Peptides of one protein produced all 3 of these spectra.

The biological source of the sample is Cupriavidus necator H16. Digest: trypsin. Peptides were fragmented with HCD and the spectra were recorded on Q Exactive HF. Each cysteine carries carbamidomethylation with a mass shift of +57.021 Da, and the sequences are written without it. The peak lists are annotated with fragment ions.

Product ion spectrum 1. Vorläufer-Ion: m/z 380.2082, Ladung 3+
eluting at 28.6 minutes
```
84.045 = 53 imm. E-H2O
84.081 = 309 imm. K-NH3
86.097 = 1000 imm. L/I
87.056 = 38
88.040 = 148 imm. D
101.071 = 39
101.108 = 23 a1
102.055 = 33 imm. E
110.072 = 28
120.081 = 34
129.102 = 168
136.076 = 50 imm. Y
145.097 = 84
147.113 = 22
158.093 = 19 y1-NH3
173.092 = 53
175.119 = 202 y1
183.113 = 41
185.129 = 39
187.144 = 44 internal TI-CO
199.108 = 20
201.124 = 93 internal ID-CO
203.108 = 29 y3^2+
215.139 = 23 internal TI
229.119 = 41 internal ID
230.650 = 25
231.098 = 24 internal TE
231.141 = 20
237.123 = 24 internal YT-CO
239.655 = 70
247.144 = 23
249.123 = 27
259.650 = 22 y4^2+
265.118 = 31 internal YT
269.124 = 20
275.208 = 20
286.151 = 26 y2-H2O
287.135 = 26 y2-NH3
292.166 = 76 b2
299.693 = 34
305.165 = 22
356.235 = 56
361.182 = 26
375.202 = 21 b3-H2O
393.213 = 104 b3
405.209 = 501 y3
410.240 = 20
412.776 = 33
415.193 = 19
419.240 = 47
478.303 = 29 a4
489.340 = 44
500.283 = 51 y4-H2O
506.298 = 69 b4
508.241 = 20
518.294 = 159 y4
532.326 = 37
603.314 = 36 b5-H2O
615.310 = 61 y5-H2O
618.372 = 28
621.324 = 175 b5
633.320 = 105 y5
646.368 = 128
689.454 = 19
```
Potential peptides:
1. KYTIDLTER [almost certain, 99%]

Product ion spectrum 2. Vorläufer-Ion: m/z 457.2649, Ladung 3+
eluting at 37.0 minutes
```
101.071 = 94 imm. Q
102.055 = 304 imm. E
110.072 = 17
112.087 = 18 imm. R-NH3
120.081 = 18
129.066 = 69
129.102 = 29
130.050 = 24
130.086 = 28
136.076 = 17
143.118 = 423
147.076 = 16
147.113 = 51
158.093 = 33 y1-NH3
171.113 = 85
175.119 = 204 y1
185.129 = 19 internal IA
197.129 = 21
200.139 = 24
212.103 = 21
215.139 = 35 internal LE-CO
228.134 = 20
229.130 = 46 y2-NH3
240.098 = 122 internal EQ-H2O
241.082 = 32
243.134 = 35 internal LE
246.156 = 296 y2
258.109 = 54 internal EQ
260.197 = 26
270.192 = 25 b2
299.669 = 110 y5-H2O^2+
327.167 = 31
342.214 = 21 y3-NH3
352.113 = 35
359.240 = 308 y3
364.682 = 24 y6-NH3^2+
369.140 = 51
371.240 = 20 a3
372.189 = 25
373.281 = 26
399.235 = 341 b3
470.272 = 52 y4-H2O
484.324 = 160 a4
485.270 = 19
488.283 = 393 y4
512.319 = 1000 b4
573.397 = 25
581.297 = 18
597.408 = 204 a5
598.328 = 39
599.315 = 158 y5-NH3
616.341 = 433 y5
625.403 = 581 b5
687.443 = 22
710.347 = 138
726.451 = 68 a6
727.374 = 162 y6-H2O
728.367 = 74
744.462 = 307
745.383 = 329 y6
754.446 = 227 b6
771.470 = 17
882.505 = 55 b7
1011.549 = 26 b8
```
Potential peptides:
1. RLELIEQEIAR [almost certain, 99%]
Probably co-isolated: GIGNSILIK (2+, m/z 457.79): y1 = 147.113 | b2 = 171.113 | b3 = 228.134 | y2 = 260.197 | y3 = 373.281 | y5 = 573.397 | y6 = 687.443 | y7 = 744.462

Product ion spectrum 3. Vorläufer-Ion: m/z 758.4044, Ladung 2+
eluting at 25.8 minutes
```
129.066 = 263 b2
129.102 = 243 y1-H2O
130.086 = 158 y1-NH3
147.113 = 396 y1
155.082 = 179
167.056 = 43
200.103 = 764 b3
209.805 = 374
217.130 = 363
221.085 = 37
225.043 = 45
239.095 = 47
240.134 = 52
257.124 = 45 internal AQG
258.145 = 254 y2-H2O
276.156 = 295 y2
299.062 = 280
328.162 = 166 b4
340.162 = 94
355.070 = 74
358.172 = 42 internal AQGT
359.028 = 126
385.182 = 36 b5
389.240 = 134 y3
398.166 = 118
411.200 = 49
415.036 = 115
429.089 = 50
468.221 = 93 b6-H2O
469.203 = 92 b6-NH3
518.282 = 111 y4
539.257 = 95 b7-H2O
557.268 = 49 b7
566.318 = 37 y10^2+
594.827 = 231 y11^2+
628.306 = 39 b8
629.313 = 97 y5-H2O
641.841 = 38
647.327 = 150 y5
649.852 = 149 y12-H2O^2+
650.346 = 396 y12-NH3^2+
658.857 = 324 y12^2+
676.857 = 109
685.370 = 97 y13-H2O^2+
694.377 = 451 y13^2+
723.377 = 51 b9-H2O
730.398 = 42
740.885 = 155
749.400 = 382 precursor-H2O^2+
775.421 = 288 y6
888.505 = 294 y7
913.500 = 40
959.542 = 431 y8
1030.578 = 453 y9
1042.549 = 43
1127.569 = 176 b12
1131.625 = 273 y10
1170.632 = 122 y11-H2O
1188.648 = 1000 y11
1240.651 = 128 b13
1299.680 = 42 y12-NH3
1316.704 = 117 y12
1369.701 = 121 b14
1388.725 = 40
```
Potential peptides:
1. GAAQGTAALKEEIEK [almost certain, 99%]

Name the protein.
Chaperone protein ClpB (clpB1, Q0K9H5).

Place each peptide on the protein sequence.
KYTIDLTER (162-170), RLELIEQEIAR (439-449), GAAQGTAALKEEIEK (466-480).

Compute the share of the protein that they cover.
They cover 4% of the protein, 35 of its 862 residues.